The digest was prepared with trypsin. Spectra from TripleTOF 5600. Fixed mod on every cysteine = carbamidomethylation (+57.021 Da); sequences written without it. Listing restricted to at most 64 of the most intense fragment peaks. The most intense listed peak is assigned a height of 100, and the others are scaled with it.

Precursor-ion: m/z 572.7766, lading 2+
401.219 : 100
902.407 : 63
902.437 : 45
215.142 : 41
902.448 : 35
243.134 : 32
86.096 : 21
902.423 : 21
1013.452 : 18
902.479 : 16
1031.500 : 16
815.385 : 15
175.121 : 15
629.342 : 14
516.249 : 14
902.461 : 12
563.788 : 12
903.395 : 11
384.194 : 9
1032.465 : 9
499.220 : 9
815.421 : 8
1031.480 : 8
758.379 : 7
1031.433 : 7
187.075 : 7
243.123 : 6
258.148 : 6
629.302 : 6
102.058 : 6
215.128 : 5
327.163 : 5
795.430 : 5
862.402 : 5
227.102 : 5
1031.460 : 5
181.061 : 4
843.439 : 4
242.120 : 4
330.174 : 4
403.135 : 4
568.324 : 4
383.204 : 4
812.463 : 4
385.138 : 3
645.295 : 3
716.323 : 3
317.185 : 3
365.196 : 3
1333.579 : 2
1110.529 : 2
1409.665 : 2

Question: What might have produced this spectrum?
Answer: IESGELDPER, almost certain

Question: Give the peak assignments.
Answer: [(401.219, "y3"), (215.142, "a2"), (243.134, "b2"), (86.096, "imm L/I"), (902.423, "y8"), (1013.452, "y9-H2O"), (815.385, "y7"), (175.121, "y1"), (516.249, "y4"), (384.194, "y3-NH3"), (499.220, "y4-NH3"), (758.379, "y6"), (629.302, "b6"), (227.102, "int PE"), (1031.460, "y9"), (383.204, "y3-H2O")]

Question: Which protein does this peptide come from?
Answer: Ras-related protein Rab-4A (RAB4A, P20338), residues 178 to 187.

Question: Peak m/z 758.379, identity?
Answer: At m/z 758.379: y6, corresponding to the last 6 residues (ELDPER), charge 1+.

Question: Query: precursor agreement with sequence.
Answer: The error is -1.9 ppm, given a calculated m/z of 572.7777.